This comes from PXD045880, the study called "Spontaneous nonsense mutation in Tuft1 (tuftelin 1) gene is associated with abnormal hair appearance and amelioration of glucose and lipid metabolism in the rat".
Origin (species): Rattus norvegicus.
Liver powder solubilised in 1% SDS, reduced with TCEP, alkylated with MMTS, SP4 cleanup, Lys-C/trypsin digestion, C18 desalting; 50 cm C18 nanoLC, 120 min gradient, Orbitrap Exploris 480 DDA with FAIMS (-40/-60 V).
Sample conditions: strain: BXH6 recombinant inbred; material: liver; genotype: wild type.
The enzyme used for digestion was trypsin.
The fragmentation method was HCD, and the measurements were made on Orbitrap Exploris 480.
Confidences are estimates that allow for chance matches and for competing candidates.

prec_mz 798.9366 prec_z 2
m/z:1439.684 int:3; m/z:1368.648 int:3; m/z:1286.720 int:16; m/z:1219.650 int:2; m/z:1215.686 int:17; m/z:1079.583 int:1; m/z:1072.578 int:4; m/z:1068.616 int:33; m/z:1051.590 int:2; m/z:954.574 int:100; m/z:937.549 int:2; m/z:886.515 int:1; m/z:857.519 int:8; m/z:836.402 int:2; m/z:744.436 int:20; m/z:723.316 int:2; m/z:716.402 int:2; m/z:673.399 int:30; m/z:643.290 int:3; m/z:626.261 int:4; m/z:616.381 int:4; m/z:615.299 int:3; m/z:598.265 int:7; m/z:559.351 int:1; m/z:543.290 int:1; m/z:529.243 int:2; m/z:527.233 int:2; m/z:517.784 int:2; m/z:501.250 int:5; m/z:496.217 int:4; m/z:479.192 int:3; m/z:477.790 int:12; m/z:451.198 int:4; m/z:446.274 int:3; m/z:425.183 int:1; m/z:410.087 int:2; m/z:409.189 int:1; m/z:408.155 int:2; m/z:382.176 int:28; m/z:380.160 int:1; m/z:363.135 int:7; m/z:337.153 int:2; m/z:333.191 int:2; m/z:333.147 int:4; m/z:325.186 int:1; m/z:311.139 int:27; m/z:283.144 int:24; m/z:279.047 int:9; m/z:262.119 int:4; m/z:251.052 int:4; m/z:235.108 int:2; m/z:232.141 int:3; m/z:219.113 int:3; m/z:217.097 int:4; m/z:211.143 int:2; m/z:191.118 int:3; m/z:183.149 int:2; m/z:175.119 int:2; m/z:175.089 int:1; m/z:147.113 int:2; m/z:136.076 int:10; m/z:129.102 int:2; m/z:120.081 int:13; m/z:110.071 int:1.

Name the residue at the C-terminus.
Arginine, i.e. R.

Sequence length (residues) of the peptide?
15 residues.

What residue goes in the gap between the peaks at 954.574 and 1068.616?
The separation is 114.042, consistent with asparagine (N) at residue mass 114.043.

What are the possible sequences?
FYAFNPLAGGLLTGR (almost certain, 99%)

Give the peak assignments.
m/z 954.574: y10
m/z 1068.616: y11
m/z 673.399: y7
m/z 382.176: b3
m/z 311.139: b2
m/z 283.144: a2
m/z 744.436: y8
m/z 1215.686: y12
m/z 1286.720: y13
m/z 120.081: imm(F)
m/z 477.790: y10++
m/z 136.076: imm(Y)
m/z 857.519: y9
m/z 501.250: a4
m/z 626.261: b5-NH3
m/z 616.381: y6
m/z 496.217: YAFN internal
m/z 262.119: FN internal
m/z 219.113: AF internal
m/z 643.290: b5
m/z 446.274: y4
m/z 232.141: y2
m/z 191.118: AF-CO internal
m/z 333.191: y3
m/z 235.108: YA internal
m/z 183.149: PL-CO internal
m/z 529.243: b4
m/z 836.402: b7-NH3
m/z 723.316: b6-NH3
m/z 211.143: PL internal
m/z 1051.590: y11-NH3
m/z 937.549: y10-NH3
m/z 175.119: y1
m/z 559.351: y5
m/z 325.186: NPL internal

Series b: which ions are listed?
b2, b3, b4 and b5.